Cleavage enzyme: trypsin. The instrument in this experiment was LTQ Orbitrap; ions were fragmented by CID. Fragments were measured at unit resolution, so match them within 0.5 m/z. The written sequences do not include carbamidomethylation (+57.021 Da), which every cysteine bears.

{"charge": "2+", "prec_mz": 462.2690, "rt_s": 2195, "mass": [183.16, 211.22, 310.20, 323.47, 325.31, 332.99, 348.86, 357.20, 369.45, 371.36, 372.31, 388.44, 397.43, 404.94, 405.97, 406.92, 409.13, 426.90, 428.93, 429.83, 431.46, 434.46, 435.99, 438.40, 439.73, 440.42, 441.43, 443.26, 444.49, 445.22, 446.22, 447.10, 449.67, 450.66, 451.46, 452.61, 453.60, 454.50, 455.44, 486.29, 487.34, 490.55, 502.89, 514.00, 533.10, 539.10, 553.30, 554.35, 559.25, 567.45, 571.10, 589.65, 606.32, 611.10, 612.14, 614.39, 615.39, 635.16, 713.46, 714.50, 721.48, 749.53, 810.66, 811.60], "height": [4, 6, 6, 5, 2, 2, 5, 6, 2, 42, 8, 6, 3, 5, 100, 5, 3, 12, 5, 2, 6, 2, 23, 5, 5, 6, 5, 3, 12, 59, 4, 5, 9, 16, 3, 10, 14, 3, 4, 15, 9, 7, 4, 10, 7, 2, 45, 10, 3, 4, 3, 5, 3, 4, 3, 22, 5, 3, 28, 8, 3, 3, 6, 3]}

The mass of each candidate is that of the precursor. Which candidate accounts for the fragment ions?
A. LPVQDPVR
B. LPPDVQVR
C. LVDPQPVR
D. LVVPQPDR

Choice A (LPVQDPVR).

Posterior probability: 99%
Explained peaks: y7++ at 405.97; b5 at 553.30; y3 at 371.36; y6 at 713.46; y5 at 614.39; y4 at 486.29; p-H2O++ at 453.60; b5 M+1 at 554.35; y6 M+1 at 714.50; y3 M+1 at 372.31; b2 at 211.22; b3 at 310.20; b4 at 438.40; y5 M+1 at 615.39; a2 at 183.16; a7 at 721.48; b7 at 749.53